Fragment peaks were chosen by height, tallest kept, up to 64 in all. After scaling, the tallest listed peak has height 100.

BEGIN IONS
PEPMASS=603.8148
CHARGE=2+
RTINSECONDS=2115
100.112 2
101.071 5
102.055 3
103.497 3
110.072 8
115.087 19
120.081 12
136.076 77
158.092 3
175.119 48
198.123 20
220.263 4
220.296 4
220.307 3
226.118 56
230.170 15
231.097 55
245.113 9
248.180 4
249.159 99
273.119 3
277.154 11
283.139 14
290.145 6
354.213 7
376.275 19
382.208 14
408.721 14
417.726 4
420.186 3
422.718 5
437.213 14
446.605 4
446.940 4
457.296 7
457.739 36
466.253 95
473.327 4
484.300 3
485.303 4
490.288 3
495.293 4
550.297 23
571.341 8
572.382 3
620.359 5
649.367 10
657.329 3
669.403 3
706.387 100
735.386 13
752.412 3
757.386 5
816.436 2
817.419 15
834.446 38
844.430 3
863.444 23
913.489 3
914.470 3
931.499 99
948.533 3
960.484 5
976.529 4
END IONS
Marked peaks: Imm-Q = 101.07, Imm-Y = 136.08, whole tag = 230.17, y2 = 231.10, b2 = 457.30, b3 = 620.36, b4 = 735.39, b5 = 863.44, a6 = 948.53, b6 = 976.53
Sequence: (+229.16)-NLYDQIPD - weak
Neutral mass: 1205.615 Da

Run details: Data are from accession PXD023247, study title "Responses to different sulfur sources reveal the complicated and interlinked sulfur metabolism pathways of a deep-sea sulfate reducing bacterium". The sample material stems from Oceanidesulfovibrio marinus. Conditions of this sample: run type: fraction series; strain: CS1; material: cells. Proteolysis: trypsin. Mass spectrometer Q Exactive Plus, fragmentation HCD.